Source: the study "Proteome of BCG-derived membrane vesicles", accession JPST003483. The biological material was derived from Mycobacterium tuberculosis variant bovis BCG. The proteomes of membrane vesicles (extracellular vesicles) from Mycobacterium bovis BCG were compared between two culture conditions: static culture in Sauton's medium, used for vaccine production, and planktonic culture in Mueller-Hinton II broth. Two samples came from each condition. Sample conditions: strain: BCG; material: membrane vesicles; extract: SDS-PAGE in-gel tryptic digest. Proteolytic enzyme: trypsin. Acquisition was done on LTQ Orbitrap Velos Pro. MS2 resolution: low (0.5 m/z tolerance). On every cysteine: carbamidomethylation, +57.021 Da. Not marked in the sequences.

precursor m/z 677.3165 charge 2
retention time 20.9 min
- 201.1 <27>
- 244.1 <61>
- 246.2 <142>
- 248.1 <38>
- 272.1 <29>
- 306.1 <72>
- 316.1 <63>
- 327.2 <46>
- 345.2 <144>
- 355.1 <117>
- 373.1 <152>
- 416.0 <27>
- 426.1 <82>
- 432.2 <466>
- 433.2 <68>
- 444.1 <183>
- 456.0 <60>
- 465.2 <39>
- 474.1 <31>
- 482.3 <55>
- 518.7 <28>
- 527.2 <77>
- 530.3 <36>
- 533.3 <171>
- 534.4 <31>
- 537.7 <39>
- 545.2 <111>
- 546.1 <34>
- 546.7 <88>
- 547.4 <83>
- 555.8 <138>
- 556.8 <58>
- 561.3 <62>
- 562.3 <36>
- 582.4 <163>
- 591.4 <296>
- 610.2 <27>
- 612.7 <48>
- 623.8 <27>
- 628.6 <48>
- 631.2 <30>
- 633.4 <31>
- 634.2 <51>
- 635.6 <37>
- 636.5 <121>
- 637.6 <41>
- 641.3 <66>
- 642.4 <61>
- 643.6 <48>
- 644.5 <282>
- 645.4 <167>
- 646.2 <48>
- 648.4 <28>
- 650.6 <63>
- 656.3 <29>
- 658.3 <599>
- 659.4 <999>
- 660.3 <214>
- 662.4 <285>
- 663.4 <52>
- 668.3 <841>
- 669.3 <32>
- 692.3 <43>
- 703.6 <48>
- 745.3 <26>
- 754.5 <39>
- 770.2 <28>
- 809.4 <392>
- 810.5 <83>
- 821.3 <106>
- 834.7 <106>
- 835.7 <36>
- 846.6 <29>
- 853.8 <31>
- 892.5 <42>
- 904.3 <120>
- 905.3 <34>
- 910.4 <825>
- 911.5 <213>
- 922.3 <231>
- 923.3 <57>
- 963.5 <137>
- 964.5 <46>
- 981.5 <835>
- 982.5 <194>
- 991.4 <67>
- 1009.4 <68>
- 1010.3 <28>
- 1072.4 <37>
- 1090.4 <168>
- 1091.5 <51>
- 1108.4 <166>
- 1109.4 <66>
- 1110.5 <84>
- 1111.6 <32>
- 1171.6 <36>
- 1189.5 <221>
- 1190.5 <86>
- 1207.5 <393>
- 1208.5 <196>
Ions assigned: precursor-18^2 at 668.3, y9 at 981.5, y8 at 910.4, y4 at 432.2, b12 at 1207.5, y7 at 809.4, y11^2 at 591.4, y6 at 662.4, b9 at 922.3, b12-18 at 1189.5, y8 isotope at 911.5, b12 isotope at 1208.5, y9 isotope at 982.5, b5 at 444.1, y5 at 533.3, b11-18 at 1090.4, b11 at 1108.4, y11-18^2 at 582.4, b4 at 373.1, y3 at 345.2, y2 at 246.2, y10^2 at 555.8, y9-18 at 963.5, b9-18 at 904.3, b4-18 at 355.1, b6 at 545.2, b8 at 821.3, y10-18^2 at 546.7, b12-18 isotope at 1190.5, y10 at 1110.5, y7 isotope at 810.5, b5-18 at 426.1, b6-18 at 527.2, b10 at 1009.4, y4 isotope at 433.2, b10-18 at 991.4, b11 isotope at 1109.4, b3 at 244.1, b9 isotope at 923.3, y6 isotope at 663.4, b11-18 isotope at 1091.5, b7 at 692.3, b9-18 isotope at 905.3, b6 isotope at 546.1, y10 isotope at 1111.6, y5 isotope at 534.4, b10 isotope at 1010.3
Possible peptides: {"GDAEATM(+15.99)ETSVVK": "near certain"}
PTMs: oxidation on M7
Elemental formula: C54H92N14O24S
Calculated mass: 1352.6130 Da
Share of listed intensity explained: 66%
Bonds covered: 11 of 12
Residues the ladder does not order: G1-D2